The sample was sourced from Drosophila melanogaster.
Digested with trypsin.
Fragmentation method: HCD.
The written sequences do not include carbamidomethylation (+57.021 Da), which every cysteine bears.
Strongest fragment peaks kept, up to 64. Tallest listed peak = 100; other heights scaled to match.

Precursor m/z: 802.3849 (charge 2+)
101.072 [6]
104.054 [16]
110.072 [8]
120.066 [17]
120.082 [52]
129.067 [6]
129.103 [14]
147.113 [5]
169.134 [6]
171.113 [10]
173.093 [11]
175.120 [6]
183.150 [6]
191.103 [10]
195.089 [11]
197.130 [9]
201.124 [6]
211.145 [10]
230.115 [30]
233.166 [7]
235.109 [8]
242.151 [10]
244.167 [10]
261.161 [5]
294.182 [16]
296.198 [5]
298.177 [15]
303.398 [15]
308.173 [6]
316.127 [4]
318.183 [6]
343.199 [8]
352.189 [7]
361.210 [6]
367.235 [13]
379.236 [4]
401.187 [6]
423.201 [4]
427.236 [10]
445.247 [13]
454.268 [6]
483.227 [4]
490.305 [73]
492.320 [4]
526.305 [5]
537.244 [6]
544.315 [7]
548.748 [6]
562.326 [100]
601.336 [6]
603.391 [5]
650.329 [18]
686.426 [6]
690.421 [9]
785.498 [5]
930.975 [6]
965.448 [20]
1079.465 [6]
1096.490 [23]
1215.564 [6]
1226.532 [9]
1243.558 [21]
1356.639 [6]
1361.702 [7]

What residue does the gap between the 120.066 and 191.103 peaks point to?
Delta = 71.037; match: alanine (A) (residue mass 71.037).

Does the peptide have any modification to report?
No, none.

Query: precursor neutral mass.
Computed: 1602.755 Da. Method: (m/z − 1.00728) × 2.

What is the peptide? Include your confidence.
1. GHLDNISNNMFIGAT, 0.99

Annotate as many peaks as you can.
120.066  y1
191.103  y2
361.210  y4
195.089  b2
308.173  b3
423.201  b4
537.244  b5
650.329  b6
965.448  b9
483.227  b9++
1096.490  b10
548.748  b10++
1243.558  b11
1356.639  b12
173.093  y2-H2O
230.115  y3-H2O
343.199  y4-H2O
1079.465  b10-NH3
1226.532  b11-NH3
1215.564  a11
242.151  internal IGA
316.127  internal SNN
318.183  internal FIG
104.054  imm(M)
110.072  imm(H)
120.082  imm(F)